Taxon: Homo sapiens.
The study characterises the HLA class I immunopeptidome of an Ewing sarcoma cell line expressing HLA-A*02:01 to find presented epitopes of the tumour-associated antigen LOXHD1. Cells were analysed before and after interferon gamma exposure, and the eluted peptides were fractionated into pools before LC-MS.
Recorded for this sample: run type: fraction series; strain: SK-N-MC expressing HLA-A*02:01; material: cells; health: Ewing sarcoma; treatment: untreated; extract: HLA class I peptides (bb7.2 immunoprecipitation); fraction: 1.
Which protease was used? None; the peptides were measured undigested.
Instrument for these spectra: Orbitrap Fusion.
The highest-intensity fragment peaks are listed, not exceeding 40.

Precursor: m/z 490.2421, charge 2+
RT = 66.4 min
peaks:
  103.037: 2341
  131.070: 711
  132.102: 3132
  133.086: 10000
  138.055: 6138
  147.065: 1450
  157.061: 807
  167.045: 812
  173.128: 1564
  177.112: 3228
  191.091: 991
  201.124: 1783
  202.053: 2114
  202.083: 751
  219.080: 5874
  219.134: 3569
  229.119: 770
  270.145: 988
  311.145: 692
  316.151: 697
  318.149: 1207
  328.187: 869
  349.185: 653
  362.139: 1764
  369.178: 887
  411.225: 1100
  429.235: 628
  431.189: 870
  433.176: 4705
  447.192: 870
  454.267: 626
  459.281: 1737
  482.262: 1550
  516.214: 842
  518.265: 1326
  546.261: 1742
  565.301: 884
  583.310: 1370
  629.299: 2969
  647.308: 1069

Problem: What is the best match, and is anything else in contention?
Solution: AM[Oxidation]VDLTNSL
P(correct): 99%

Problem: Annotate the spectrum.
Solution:
132.102	y1
201.124	y2-H2O
219.080	b2
219.134	y2
316.151	y3-NH3
318.149	b3
328.187	VDL internal
362.139	M[Oxidation]VD internal
369.178	b4-CH4SO
429.235	VDLT internal
433.176	b4
482.262	b5-CH4SO
518.265	a5
546.261	b5
583.310	b6-CH4SO
629.299	b6-H2O
647.308	b6

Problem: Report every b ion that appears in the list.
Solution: b2, b3, b4, b5 and b6.